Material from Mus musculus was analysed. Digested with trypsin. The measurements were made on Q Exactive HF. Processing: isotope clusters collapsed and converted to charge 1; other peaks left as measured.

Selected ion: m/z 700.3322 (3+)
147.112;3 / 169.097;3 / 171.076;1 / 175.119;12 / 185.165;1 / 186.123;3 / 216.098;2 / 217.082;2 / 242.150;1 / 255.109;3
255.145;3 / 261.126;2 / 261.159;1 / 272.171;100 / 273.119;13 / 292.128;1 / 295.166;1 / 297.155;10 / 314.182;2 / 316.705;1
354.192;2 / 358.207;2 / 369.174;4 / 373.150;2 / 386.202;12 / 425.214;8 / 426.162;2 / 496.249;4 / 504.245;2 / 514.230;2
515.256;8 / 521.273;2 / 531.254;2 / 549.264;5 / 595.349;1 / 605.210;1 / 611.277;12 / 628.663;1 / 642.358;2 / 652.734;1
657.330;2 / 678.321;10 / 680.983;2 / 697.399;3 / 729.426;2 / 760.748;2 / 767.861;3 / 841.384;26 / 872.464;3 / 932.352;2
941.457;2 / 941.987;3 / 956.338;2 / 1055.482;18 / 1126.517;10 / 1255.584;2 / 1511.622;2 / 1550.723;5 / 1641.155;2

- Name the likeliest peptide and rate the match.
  {"GSQLYPAQQADVYYQDPR": 0.99}

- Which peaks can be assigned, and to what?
  y2 272.171, y6 841.384, y8 1055.482, b3 273.119, PAQQAD internal 611.277, b4 386.202, y1 175.119, y5 678.321, PAQ internal 297.155, y9 1126.517, y4 515.256, PAQQ internal 425.214, b5 549.264, y13 1550.723, PAQQA internal 496.249, b4-NH3 369.174, y2-NH3 255.145, b3-H2O 255.109, PA internal 169.097, b5-H2O 531.254, a4 358.207, SQ internal 216.098, a5 521.273, YQ internal 292.128, QL internal 242.150

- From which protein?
  Roquin-1 (Rc3h1, Q4VGL6), residues 580 to 597.

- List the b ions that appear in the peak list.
  b3, b4 and b5.

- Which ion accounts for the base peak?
  m/z 272.171 = y2; the last 2 residues (PR), charge 1+.

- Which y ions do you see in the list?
  y1, y2, y4, y5, y6, y8, y9 and y13.